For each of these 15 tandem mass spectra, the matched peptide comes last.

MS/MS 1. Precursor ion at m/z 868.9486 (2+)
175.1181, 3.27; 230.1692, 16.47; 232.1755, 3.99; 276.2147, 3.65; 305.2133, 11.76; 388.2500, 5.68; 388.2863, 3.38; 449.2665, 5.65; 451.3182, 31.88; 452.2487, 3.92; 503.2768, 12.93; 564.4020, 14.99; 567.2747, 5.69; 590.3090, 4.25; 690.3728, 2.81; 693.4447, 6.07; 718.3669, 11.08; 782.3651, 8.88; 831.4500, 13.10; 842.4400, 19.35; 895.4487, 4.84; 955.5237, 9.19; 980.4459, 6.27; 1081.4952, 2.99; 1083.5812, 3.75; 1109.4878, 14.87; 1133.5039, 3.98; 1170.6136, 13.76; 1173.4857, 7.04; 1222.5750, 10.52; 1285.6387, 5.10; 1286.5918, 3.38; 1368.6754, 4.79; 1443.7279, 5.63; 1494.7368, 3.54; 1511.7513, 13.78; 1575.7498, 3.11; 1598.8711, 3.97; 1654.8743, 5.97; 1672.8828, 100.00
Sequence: [+304.2071]-M[+15.9949]DSQIC[+45.9877]ELK[+304.2071]
P(correct): 0.90
Fragment annotation: 451.3182 is y1 | 842.4400 is y4 | 564.4020 is y2 | 1109.4878 is b7-CH4SO | 1170.6136 is y7 | 831.4500 is b5-CH4SO | 503.2768 is b2-CH4SO | 305.2133 is cleaved tag | 718.3669 is b4-CH4SO | 1222.5750 is b8-CH4SO | 955.5237 is y5 | 782.3651 is b4 | 1173.4857 is b7 | 980.4459 is b6-CH4SO | 693.4447 is y3 | 567.2747 is b2 | 1285.6387 is y8 | 895.4487 is b5 | 590.3090 is b3-CH4SO | 452.2487 is b1 | 1083.5812 is y6

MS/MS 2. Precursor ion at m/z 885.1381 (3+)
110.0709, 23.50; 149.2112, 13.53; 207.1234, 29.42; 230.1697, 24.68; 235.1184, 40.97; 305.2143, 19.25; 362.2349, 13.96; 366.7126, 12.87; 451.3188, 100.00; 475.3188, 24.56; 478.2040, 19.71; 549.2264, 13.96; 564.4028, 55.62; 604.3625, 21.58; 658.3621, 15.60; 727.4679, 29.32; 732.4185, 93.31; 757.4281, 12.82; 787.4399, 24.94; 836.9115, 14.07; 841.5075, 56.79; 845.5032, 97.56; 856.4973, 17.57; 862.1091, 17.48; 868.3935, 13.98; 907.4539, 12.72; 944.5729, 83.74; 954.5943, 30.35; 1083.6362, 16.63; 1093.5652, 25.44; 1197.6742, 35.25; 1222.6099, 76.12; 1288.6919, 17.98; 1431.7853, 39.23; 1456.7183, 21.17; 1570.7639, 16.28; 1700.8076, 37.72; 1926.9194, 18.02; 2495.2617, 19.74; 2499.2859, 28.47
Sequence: [+304.2071]-GLEQIVC[+45.9877]EPHNEINYLK[+304.2071]
P(correct): 0.90
Fragment annotation: 451.3188 is y1 | 845.5032 is b5 | 732.4185 is b4 | 944.5729 is b6 | 1222.6099 is b8 | 841.5075 is y4 | 564.4028 is y2 | 235.1184 is internal-PH | 1431.7853 is y9 | 1197.6742 is y7 | 954.5943 is y5 | 207.1234 is internal-PH-CO | 727.4679 is y3 | 1093.5652 is b7 | 475.3188 is b2 | 110.0709 is imm. H | 604.3625 is b3 | 1456.7183 is b10 | 478.2040 is internal-EPHN | 305.2143 is cleaved tag | 1926.9194 is b14 | 1083.6362 is y6 | 1570.7639 is b11 | 362.2349 is b1

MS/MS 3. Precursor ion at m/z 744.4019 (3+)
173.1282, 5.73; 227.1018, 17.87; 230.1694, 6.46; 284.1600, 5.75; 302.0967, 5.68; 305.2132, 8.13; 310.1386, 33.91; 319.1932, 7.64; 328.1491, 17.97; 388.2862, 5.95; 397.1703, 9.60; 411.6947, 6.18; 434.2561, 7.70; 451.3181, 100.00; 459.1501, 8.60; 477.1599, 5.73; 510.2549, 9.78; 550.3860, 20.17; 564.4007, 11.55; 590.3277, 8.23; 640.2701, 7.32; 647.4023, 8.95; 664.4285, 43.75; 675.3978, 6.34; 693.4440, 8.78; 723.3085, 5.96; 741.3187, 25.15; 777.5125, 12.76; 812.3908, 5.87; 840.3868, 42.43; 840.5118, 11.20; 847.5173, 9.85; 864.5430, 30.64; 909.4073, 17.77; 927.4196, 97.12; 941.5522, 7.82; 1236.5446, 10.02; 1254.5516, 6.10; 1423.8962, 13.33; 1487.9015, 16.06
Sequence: [+304.2071]-EGC[+45.9877]TVSPETISLNVK[+304.2071]
P(correct): 0.90
Fragment annotation: 451.3181 is y1 | 927.4196 is b6 | 664.4285 is y3 | 840.3868 is b5 | 310.1386 is internal-PET-H2O | 864.5430 is y5 | 741.3187 is b4 | 550.3860 is y2 | 328.1491 is internal-PET | 227.1018 is internal-PE | 909.4073 is b6-H2O | 777.5125 is y4 | 1236.5446 is b9-H2O | 847.5173 is y5-NH3 | 647.4023 is y3-NH3 | 305.2132 is cleaved tag | 434.2561 is b1 | 640.2701 is b3 | 1254.5516 is b9 | 723.3085 is b4-H2O | 812.3908 is a5 | 284.1600 is internal-VSP

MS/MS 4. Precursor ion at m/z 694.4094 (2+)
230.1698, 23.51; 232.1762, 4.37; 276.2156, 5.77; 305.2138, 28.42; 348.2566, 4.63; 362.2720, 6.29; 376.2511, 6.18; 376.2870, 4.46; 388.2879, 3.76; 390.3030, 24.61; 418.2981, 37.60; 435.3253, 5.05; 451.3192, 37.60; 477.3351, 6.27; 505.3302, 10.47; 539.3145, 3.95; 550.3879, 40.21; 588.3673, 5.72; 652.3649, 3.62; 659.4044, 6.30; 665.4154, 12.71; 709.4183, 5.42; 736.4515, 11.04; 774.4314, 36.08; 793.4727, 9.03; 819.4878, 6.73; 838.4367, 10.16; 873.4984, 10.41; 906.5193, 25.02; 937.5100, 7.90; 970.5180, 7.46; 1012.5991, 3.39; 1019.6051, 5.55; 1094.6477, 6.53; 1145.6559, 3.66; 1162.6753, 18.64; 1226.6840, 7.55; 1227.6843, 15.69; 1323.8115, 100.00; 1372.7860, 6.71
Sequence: [+304.2071]-ISM[+15.9949]ADVK[+304.2071]
P(correct): 0.99
Order not shown by the fragments: none
Fragment annotation: 550.3879 is y2 | 418.2981 is b1 | 451.3192 is y1 | 774.4314 is b5-CH4SO | 305.2138 is cleaved tag | 906.5193 is y6-CH4SO | 390.3030 is a1 | 665.4154 is y3 | 736.4515 is y4 | 505.3302 is b2 | 873.4984 is b6-CH4SO | 838.4367 is b5 | 970.5180 is y6 | 819.4878 is y5-CH4SO | 659.4044 is b4-CH4SO | 477.3351 is a2 | 588.3673 is b3-CH4SO | 652.3649 is b3

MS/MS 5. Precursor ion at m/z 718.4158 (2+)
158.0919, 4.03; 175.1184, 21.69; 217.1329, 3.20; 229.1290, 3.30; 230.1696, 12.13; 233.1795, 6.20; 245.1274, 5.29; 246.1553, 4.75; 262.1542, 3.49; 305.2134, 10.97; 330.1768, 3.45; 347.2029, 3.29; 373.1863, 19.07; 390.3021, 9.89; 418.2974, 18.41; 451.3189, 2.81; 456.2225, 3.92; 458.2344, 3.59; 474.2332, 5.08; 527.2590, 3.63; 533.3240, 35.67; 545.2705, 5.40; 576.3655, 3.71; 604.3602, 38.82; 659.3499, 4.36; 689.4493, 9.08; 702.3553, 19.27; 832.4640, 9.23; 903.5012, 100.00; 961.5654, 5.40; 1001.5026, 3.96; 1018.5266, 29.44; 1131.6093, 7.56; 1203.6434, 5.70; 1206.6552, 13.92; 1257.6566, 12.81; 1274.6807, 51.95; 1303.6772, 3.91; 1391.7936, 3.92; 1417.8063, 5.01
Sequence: [+304.2071]-LDAIPFQTAR
P(correct): 0.99
Order not shown by the fragments: I4-F6
Fragment annotation: 903.5012 is y8 | 604.3602 is b3 | 533.3240 is b2 | 1018.5266 is y9 | 175.1184 is y1 | 702.3553 is y6-NH3 | 373.1863 is internal-PFQ | 418.2974 is b1 | 305.2134 is cleaved tag | 390.3021 is a1 | 832.4640 is y7 | 961.5654 is b6 | 545.2705 is internal-PFQTA | 245.1274 is internal-PF | 474.2332 is internal-PFQT | 246.1553 is y2 | 158.0919 is y1-NH3 | 1001.5026 is y9-NH3 | 576.3655 is a3 | 458.2344 is y4-NH3 | 330.1768 is y3-NH3 | 229.1290 is y2-NH3 | 347.2029 is y3 | 217.1329 is internal-PF-CO

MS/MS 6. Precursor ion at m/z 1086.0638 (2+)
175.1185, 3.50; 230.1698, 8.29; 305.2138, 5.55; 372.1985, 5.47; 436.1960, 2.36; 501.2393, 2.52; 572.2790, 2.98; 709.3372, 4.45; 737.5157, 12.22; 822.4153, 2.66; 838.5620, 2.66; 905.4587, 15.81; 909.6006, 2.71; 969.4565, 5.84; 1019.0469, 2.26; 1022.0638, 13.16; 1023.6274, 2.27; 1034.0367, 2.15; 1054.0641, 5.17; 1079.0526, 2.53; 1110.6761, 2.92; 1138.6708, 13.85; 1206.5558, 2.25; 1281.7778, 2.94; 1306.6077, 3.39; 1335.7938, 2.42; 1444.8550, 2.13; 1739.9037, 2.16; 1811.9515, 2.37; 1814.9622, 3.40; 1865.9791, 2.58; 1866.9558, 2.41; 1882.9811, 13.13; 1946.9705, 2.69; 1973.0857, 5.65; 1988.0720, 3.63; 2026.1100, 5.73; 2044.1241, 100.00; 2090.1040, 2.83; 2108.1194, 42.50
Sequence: [+304.2071]-K[+304.2071]TANDM[+15.9949]IHAENM[+15.9949]R
P(correct): 0.90
Order not shown by the fragments: N4-D5, M6-E10, N11-M12
Fragment annotation: 1138.6708 is b5 | 737.5157 is b1 | 969.4565 is y8-CH4SO | 305.2138 is cleaved tag | 372.1985 is y3-CH4SO | 1054.0641 is prec-CH4SO++ | 709.3372 is y6-CH4SO | 175.1185 is y1 | 572.2790 is y5-CH4SO | 1110.6761 is a5 | 909.6006 is b3 | 822.4153 is y7-CH4SO | 838.5620 is b2 | 501.2393 is y4-CH4SO | 436.1960 is y3

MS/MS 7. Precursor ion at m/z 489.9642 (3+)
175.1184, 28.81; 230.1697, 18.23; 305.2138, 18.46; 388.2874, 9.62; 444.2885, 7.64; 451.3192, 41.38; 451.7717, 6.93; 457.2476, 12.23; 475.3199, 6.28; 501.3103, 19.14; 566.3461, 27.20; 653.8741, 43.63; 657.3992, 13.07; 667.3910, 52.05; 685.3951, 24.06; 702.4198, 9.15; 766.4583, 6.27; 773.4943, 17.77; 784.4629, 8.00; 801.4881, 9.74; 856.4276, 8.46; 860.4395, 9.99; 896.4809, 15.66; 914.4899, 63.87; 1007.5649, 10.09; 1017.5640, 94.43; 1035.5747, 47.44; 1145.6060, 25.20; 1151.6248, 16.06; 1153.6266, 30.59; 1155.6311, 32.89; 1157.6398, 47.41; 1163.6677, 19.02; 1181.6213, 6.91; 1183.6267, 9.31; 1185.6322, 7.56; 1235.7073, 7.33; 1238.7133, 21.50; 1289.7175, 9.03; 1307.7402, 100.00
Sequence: [+304.2071]-RGPSVTDK[+304.2071]
P(correct): 0.99
Order not shown by the fragments: G2-S4
Fragment annotation: 1017.5640 is b7 | 667.3910 is y3 | 451.3192 is y1 | 566.3461 is y2 | 685.3951 is b4-NH3 | 501.3103 is b2-NH3 | 305.2138 is cleaved tag | 773.4943 is a5 | 1007.5649 is y7 | 801.4881 is b5 | 702.4198 is b4 | 784.4629 is b5-NH3 | 451.7717 is b6++ | 766.4583 is y4

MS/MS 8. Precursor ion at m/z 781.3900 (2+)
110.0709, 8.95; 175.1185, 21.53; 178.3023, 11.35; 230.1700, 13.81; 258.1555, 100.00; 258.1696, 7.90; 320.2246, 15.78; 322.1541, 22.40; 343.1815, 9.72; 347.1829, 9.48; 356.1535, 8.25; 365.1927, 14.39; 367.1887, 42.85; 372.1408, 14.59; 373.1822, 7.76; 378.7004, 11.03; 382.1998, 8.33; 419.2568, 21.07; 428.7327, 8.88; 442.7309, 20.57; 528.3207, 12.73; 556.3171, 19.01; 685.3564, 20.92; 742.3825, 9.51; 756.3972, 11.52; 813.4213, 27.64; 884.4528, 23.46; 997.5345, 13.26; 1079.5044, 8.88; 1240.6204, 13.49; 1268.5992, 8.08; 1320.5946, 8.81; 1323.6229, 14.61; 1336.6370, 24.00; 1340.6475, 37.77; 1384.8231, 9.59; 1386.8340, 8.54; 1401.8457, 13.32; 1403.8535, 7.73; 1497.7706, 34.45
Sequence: [+304.2071]-NHEAQIQDM[+15.9949]R
P(correct): 0.99
Order not shown by the fragments: Q7-D8
Fragment annotation: 258.1555 is y2-CH4SO | 813.4213 is y7-CH4SO | 884.4528 is b5 | 322.1541 is y2 | 175.1185 is y1 | 419.2568 is b1 | 685.3564 is b3 | 442.7309 is b5++ | 556.3171 is b2 | 1240.6204 is b8 | 997.5345 is b6 | 528.3207 is a2 | 756.3972 is b4 | 742.3825 is y6-CH4SO | 110.0709 is imm. H | 373.1822 is y3-CH4SO

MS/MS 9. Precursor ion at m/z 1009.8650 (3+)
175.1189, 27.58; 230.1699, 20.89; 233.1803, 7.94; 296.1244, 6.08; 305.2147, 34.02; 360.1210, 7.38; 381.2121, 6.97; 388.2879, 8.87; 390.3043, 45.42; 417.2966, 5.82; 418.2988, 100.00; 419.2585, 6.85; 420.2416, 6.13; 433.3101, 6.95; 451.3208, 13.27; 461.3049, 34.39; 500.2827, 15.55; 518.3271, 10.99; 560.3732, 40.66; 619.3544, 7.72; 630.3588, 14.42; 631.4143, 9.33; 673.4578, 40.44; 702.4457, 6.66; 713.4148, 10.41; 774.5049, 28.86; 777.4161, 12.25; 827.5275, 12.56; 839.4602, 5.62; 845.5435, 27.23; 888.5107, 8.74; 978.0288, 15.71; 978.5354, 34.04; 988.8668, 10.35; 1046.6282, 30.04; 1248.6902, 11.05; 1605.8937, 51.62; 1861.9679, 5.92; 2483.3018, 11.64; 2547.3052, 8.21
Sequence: [+304.2071]-IPM[+15.9949]DIM[+15.9949]EQQPFLSDNK[+304.2071]PLDR
P(correct): 0.90
Order not shown by the fragments: P2-D4, I5-Q9, P10-L12, S13-D14, N15-K16, P17-D19
Fragment annotation: 418.2988 is b1 | 1605.8937 is y11 | 390.3043 is a1 | 305.2147 is cleaved tag | 1046.6282 is y6 | 175.1189 is y1 | 500.2827 is y4 | 777.4161 is b4 | 1248.6902 is y8 | 713.4148 is b4-CH4SO | 360.1210 is internal-PM[+15.9949]D

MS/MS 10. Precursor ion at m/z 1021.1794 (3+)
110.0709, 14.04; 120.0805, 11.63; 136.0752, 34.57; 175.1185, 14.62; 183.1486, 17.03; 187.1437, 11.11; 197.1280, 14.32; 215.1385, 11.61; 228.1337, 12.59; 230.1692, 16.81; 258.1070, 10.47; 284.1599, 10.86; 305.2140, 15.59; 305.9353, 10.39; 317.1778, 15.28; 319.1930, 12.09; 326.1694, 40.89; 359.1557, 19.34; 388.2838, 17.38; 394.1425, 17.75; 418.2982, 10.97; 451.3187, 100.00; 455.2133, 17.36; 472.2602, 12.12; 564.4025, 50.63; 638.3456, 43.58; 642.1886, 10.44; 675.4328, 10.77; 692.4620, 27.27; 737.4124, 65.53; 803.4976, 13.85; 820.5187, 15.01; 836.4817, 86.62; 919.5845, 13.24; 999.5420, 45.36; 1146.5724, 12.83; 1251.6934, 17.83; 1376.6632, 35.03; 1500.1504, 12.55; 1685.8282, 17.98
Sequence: [+304.2071]-GFEVVYM[+15.9949]TEPIDEYC[+45.9877]VQQLK[+304.2071]
P(correct): 0.90
Fragment annotation: 451.3187 is y1 | 836.4817 is b5 | 737.4124 is b4 | 564.4025 is y2 | 999.5420 is b6 | 638.3456 is b3 | 326.1694 is internal-PID | 1376.6632 is b9 | 136.0752 is imm. Y | 692.4620 is y3 | 455.2133 is internal-EPID | 305.2140 is cleaved tag | 820.5187 is y4 | 803.4976 is y4-NH3 | 919.5845 is y5 | 1146.5724 is b7 | 228.1337 is internal-VQ | 120.0805 is imm. F | 675.4328 is y3-NH3

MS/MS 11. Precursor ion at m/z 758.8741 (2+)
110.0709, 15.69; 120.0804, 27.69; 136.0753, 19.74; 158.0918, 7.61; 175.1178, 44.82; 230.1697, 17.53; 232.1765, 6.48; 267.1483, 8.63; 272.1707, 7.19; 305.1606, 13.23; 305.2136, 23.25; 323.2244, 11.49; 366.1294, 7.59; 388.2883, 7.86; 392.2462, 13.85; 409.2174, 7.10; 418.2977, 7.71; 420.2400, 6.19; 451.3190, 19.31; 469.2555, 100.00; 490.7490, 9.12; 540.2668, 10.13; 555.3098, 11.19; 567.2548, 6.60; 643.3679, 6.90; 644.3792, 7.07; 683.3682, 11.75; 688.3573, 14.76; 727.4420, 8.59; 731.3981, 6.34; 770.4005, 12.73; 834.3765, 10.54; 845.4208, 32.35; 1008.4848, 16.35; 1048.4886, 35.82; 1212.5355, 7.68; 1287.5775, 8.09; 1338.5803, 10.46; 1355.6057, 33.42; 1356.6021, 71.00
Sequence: [+304.2071]-SYQSYDFFR
P(correct): 0.99
Order not shown by the fragments: Y5-D6
Fragment annotation: 469.2555 is y3 | 175.1178 is y1 | 1048.4886 is b6 | 120.0804 is imm. F | 305.2136 is cleaved tag | 136.0753 is imm. Y | 392.2462 is b1 | 305.1606 is y2-NH3 | 770.4005 is b4 | 683.3682 is b3 | 555.3098 is b2 | 834.3765 is y6 | 158.0918 is y1-NH3 | 366.1294 is internal-SYD | 567.2548 is y4-NH3

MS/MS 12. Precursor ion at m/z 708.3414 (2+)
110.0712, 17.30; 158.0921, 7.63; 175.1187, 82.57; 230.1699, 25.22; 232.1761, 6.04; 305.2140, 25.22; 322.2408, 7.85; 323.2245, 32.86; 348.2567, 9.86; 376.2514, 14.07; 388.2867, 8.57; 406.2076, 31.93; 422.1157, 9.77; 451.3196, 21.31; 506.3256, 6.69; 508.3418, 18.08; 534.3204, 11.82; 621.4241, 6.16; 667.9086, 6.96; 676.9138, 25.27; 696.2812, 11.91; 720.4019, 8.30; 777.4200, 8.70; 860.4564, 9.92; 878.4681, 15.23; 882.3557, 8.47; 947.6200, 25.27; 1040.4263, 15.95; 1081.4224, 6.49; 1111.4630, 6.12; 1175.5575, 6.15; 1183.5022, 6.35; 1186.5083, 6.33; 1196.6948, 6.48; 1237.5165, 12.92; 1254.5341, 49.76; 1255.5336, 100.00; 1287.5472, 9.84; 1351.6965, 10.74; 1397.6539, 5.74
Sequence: [+304.2071]-AGTWGTVC[+45.9877]DR
P(correct): 0.90
Fragment annotation: 175.1187 is y1 | 305.2140 is cleaved tag | 1040.4263 is y9 | 878.4681 is b6 | 376.2514 is b1 | 696.2812 is y6 | 534.3204 is b3 | 860.4564 is b6-H2O | 348.2567 is a1 | 422.1157 is y3-NH3 | 777.4200 is b5 | 882.3557 is y7 | 720.4019 is b4 | 158.0921 is y1-NH3 | 506.3256 is a3

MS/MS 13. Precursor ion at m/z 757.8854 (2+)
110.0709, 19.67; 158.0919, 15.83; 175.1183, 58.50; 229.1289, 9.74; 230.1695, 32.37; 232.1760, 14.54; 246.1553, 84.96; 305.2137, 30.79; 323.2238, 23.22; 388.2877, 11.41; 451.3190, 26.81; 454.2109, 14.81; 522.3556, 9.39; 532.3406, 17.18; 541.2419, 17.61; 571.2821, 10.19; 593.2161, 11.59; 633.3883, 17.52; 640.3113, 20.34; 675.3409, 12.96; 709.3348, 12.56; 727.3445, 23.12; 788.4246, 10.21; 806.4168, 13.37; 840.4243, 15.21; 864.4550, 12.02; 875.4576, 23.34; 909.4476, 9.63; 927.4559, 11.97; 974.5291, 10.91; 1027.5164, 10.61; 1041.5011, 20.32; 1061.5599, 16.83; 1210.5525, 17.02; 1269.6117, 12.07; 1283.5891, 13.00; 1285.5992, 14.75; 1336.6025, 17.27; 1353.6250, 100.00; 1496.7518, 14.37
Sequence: [+304.2071]-C[+45.9877]SVSLSNVEAR
P(correct): 0.90
Fragment annotation: 246.1553 is y2 | 175.1183 is y1 | 305.2137 is cleaved tag | 875.4576 is y8 | 727.3445 is b4 | 640.3113 is b3 | 1041.5011 is b7 | 541.2419 is b2 | 1061.5599 is y10 | 158.0919 is y1-NH3 | 840.4243 is b5 | 454.2109 is b1 | 675.3409 is y6 | 709.3348 is b4-H2O | 1269.6117 is b9 | 927.4559 is b6 | 974.5291 is y9 | 788.4246 is y7 | 571.2821 is y5-NH3 | 229.1289 is y2-NH3 | 909.4476 is b6-H2O

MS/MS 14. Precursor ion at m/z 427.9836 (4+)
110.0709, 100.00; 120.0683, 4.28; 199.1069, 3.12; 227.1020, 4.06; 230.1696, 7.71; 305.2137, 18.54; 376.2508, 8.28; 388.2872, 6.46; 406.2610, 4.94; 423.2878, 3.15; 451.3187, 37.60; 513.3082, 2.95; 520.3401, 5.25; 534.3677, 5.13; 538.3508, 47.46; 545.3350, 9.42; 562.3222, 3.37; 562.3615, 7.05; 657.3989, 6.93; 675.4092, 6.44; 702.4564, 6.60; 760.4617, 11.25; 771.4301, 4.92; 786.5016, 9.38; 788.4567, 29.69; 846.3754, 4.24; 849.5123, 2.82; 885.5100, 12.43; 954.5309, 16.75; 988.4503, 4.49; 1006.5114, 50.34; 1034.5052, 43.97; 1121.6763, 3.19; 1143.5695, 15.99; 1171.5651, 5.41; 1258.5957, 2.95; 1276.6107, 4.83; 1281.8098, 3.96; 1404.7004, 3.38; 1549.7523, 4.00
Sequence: [+304.2071]-TRPEPC[+45.9877]HSK[+304.2071]
P(correct): 0.90
Fragment annotation: 110.0709 is imm. H | 1006.5114 is a6 | 538.3508 is y2 | 1034.5052 is b6 | 451.3187 is y1 | 788.4567 is b4 | 305.2137 is cleaved tag | 1143.5695 is a7 | 885.5100 is b5 | 760.4617 is a4 | 545.3350 is b2-NH3 | 562.3615 is b2 | 657.3989 is y3-H2O | 675.4092 is y3 | 1171.5651 is b7 | 520.3401 is y2-H2O | 534.3677 is a2 | 406.2610 is b1 | 771.4301 is b4-NH3 | 227.1020 is internal-PE | 199.1069 is internal-PE-CO | 1258.5957 is b8

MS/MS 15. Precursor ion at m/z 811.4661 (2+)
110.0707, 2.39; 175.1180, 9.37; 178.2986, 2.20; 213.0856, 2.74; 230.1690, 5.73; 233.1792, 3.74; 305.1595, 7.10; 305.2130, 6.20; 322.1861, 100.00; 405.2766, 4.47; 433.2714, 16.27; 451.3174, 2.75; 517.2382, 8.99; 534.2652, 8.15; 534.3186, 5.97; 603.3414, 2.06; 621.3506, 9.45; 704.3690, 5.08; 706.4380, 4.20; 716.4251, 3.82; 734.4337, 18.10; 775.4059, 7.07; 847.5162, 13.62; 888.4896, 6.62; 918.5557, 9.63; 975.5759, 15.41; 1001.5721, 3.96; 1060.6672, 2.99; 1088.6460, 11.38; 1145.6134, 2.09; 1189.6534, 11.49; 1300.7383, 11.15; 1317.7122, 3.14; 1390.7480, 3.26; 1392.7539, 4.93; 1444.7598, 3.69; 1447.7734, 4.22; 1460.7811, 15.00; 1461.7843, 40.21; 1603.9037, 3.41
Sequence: [+304.2071]-QTSIIAGLPDFR
P(correct): 0.99
Order not shown by the fragments: P9-D10
Fragment annotation: 322.1861 is y2 | 734.4337 is b4 | 433.2714 is b1 | 975.5759 is b7 | 847.5162 is b5 | 1189.6534 is y11 | 1300.7383 is b10 | 918.5557 is b6 | 621.3506 is b3 | 175.1180 is y1 | 517.2382 is y4-NH3 | 534.2652 is y4 | 305.1595 is y2-NH3 | 775.4059 is y7 | 888.4896 is y8 | 305.2130 is cleaved tag | 534.3186 is b2 | 704.3690 is y6 | 405.2766 is a1 | 706.4380 is a4 | 1001.5721 is y9 | 716.4251 is b4-H2O | 213.0856 is internal-PD | 603.3414 is b3-H2O

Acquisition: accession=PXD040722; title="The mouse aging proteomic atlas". Biological source: Mus musculus. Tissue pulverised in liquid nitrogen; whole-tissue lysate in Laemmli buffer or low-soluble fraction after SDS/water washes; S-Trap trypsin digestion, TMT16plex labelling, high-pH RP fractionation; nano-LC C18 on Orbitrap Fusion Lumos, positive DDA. For digestion, trypsin was used. The data come from Orbitrap Fusion Lumos.